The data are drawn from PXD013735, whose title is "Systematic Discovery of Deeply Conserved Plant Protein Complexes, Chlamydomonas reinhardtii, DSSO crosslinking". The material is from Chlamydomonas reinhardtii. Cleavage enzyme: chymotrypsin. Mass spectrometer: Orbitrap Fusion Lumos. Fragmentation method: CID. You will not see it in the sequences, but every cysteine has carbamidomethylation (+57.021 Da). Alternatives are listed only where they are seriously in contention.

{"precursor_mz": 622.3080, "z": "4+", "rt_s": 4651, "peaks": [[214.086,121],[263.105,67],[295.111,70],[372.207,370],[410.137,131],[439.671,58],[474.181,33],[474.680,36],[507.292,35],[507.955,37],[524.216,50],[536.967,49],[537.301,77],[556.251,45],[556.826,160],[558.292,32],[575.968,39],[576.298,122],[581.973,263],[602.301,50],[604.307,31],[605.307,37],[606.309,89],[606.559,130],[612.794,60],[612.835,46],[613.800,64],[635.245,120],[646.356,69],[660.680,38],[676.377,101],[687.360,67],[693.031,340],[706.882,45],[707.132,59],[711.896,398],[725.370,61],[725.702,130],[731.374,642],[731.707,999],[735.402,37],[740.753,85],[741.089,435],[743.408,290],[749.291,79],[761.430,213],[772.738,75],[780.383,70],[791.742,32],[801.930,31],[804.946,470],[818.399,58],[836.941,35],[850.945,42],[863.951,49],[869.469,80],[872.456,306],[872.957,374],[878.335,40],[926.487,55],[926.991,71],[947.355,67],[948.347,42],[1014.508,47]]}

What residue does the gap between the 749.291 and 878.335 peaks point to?
It works out to 129.044, which fits glutamate (E) (residue mass 129.043).

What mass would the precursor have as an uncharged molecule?
2485.203 Da, found by subtracting 1.00728 from the m/z and multiplying the difference by 4.

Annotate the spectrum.
295.11 → b2
410.14 → b3
507.96 → y12+++
536.97 → y13+++
537.30 → y13+++ isotope
606.31 → precursor-CH4SO++++
606.56 → precursor-CH4SO++++ isotope
635.25 → b5
660.68 → y16+++
676.38 → y10++
693.03 → y17+++
711.90 → y11++
731.37 → y18+++
731.71 → y18+++ isotope
749.29 → b6
761.43 → y12++
780.38 → y19+++
804.95 → y13++
869.47 → y14++
878.34 → b7
926.49 → y15++
926.99 → y15++ isotope
947.36 → b8-H2O
948.35 → b8-NH3

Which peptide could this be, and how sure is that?
  FM[+15.9949]DPQNESVAEQLREKVRFF (0.99)

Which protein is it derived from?
Uncharacterized protein (CHLRE_12g490500v5, A8ILP2), residues 86 to 105.

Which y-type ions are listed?
y10, y11, y12, y13, y14, y15, y16, y17, y18 and y19.